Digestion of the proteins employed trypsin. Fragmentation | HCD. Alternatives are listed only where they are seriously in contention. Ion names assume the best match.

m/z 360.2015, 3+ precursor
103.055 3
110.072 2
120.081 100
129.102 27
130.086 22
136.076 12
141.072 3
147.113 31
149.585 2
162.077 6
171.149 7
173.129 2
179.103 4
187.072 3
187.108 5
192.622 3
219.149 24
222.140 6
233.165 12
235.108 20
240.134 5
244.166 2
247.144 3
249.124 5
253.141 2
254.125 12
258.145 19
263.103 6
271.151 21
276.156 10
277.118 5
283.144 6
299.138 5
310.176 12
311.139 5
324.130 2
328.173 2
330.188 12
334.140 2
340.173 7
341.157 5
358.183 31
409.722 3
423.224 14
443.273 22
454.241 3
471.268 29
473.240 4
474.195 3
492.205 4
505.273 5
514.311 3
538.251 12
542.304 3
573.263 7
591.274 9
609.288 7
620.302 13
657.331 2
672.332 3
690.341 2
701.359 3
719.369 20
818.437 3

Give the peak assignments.
y1 = 147.113 | y4 = 505.273 | y4^2 = 253.141 | y5 = 620.302 | y6 = 719.369 | y7 = 818.437 | y7^2 = 409.722 | y1-H2O = 129.102 | y1-NH3 = 130.086 | y6-H2O = 701.359 | a2 = 233.165 | internal-DRSD = 474.195 | immonium F = 120.081

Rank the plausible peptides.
{"LFVVDRSDK": "99%"}